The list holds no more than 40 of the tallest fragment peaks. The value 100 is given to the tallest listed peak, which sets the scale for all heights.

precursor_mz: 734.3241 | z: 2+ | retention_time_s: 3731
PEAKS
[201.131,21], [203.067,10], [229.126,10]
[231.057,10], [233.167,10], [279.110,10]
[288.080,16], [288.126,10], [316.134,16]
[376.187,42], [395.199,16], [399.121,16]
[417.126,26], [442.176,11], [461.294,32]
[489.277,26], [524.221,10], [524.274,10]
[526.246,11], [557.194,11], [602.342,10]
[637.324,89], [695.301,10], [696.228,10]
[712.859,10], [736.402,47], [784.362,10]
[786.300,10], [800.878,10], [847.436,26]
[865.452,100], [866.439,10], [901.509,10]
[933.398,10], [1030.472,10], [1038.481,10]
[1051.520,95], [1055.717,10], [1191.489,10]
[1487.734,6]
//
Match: DDGEWEVIEGYR - confident, 99%
Modified residues: none; Chemical formula: C64H90N16O24; Calculated mass: 1466.6314 Da; Cleavages seen: 7 of 11; Observed mass: 1466.634 Da
Annotation: 203.067 a2, 231.057 b2, 288.080 b3, 395.199 y3, 399.121 b4-H2O, 417.126 b4, 637.324 y5, 736.402 y6, 847.436 y7-H2O, 865.452 y7, 1051.520 y8

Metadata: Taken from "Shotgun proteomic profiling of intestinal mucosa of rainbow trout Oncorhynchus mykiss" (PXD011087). Derived from Oncorhynchus mykiss. Experimental condition: material: posterior intestinal mucosa; treatment: mock exposure (sterile tryptic soya broth); time: 3 days post exposure; extract: FASP tryptic digest. Cleaved with trypsin. Source instrument: TripleTOF 5600.